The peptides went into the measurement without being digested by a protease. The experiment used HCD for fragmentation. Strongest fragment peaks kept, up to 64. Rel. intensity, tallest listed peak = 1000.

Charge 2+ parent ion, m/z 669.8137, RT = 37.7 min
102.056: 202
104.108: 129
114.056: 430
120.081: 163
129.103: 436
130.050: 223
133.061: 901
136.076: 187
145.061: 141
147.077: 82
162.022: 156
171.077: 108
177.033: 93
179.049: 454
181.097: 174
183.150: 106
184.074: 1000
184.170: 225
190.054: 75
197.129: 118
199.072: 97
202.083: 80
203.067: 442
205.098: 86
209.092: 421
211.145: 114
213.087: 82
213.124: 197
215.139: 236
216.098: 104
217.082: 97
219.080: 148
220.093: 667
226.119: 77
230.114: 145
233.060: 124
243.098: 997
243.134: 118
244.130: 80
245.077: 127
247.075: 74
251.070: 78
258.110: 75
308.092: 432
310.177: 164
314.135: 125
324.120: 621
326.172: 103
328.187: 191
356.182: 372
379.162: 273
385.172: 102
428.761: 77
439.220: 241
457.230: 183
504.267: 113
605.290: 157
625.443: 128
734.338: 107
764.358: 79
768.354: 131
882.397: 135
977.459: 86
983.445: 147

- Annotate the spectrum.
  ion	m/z
Imm-E	102.056
b1	114.056
y1	133.061
Imm-Y	136.076
y2-H2O	202.083
y2-NH3	203.067
y2	220.093
internal AAS	230.114
b2	243.098
internal DAA	258.110
a3	328.187
b3	356.182
internal TNY	379.162
b4-H2O	439.220
b4	457.230
y6	605.290
b6	734.338
y7	768.354
y8	882.397
b8	977.459
y9	983.445

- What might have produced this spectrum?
  [+42.0106]-AELTNYKDAASN 99%

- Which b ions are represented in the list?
  b1, b2, b3, b4, b6 and b8.

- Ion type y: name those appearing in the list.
  y1, y2, y6, y7, y8 and y9.